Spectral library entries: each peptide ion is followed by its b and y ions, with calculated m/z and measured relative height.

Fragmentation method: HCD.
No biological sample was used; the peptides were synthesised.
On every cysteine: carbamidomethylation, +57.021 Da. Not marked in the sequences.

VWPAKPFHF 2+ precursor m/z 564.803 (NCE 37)
(166.086,999) = y1
(286.155,65) = b2
(303.145,345) = y2
(422.229,171) = y7^2
(547.266,480) = y4
(582.340,66) = b5
(675.361,147) = y5
(746.398,136) = y6
(843.451,324) = y7

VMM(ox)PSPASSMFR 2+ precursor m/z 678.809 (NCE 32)
(175.119,50) = y1
(231.116,184) = b2
(322.187,20) = y2
(378.152,127) = b3
(398.195,62) = y7^2
(441.711,18) = y8^2
(453.228,9) = y3
(490.237,32) = y9^2
(540.260,26) = y4
(562.236,4) = b5
(563.755,88) = y10^2
(627.292,44) = y5
(629.275,3) = y11^2
(698.329,28) = y6
(795.382,279) = y7
(882.414,79) = y8
(979.467,999) = y9
(1126.502,48) = y10

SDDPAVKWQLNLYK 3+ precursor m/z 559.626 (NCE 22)
(147.113,19) = y1
(203.066,388) = b2
(310.176,20) = y2
(318.093,420) = b3
(325.697,2) = y5^2
(389.727,3) = y6^2
(415.146,16) = b4
(423.260,8) = y3
(450.217,4) = b8^2
(482.766,14) = y7^2
(486.183,13) = b5
(514.246,9) = b9^2
(537.303,26) = y4
(546.814,87) = y8^2
(570.788,2) = b10^2
(585.251,21) = b6
(596.348,62) = y9^2
(627.809,4) = b11^2
(631.866,146) = y10^2
(650.387,37) = y5
(680.393,999) = y11^2
(684.351,4) = b12^2
(713.346,2) = b7
(737.906,473) = y12^2
(765.883,2) = b13^2
(778.446,14) = y6
(795.420,61) = y13^2
(899.426,2) = b8
(964.525,21) = y7
(1092.620,9) = y8
(1191.688,3) = y9

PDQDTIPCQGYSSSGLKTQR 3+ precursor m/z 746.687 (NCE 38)
(175.119,450) = y1
(213.087,511) = b2
(303.178,134) = y2
(341.146,645) = b3
(395.233,45) = y7^2
(404.225,446) = y3
(438.749,47) = y8^2
(456.173,771) = b4
(482.265,78) = y9^2
(532.320,282) = y4
(557.220,328) = b5
(563.796,51) = y10^2
(592.307,90) = y11^2
(645.404,126) = y5
(656.336,52) = y12^2
(670.304,172) = b6
(702.426,304) = y6
(736.352,127) = y13^2
(767.357,52) = b7
(784.878,424) = y14^2
(789.458,475) = y7
(876.490,560) = y8
(963.522,999) = y9
(1126.585,216) = y10
(1183.607,792) = y11
(1311.665,395) = y12
(1471.696,108) = y13
(1568.749,307) = y14

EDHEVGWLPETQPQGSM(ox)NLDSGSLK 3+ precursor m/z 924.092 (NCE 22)
(147.113,22) = y1
(260.197,16) = y2
(347.229,18) = y3
(491.282,29) = y5
(511.178,21) = b4
(606.309,33) = y6
(610.247,51) = b5
(647.291,55) = b11^2
(667.268,19) = b6
(675.322,999) = y13^2
(711.320,98) = b12^2
(739.351,47) = y14^2
(789.875,29) = y15^2
(823.876,26) = b14^2
(833.436,21) = y8
(853.348,209) = b7
(902.923,468) = y17^2
(959.465,128) = y18^2
(966.432,643) = b8
(1067.504,45) = y10
(1124.525,120) = y11
(1192.527,60) = b10
(1293.575,44) = b11
(1349.637,384) = y13
(1421.633,165) = b12

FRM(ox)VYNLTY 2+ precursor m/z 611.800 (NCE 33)
(182.081,888) = y1
(275.644,28) = b4^2
(283.129,878) = y2
(304.177,61) = b2
(357.176,35) = b5^2
(396.213,13) = y3
(414.197,195) = b6^2
(451.212,94) = b3
(470.739,163) = b7^2
(521.263,117) = b8^2
(538.266,12) = y8^2
(550.281,320) = b4
(713.344,310) = b5
(827.387,999) = b6
(940.471,434) = b7
(1041.519,85) = b8

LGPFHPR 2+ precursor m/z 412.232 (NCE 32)
(171.113,121) = b2
(175.119,206) = y1
(268.166,22) = b3
(272.172,851) = y2
(278.653,126) = y4^2
(327.180,908) = y5^2
(355.690,945) = y6^2
(409.231,999) = y3
(552.293,24) = b5
(556.299,918) = y4
(653.352,514) = y5
(710.373,761) = y6